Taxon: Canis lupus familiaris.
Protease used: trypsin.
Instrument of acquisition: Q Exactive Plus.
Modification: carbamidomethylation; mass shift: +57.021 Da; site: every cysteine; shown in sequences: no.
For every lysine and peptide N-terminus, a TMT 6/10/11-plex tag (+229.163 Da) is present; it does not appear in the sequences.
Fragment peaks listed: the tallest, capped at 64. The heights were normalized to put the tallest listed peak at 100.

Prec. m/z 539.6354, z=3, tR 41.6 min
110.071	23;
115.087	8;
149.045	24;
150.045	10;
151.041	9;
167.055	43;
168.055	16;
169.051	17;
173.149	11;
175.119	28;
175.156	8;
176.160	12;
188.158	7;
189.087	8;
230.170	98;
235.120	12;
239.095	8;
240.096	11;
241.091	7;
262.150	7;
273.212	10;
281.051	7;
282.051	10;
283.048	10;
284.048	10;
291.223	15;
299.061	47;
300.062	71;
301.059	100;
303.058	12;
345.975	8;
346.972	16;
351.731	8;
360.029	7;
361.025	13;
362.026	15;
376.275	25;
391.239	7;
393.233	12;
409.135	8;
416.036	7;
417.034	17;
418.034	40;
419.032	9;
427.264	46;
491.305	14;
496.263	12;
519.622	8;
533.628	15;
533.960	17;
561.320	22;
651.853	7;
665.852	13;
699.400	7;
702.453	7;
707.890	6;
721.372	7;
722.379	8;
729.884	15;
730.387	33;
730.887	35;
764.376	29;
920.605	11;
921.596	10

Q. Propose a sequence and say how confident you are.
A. {"YQQDKPHSR": 0.99}

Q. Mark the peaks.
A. 110.071 (immonium H); 175.119 (y1); 230.170 (cleaved tag); 262.150 (y2); 393.233 (b1); 427.264 (y5++); 496.263 (y4); 533.628 (prec-H2O+++); 533.960 (prec-NH3+++); 561.320 (b5++); 764.376 (b4)

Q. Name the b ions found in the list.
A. b1, b4 and b5.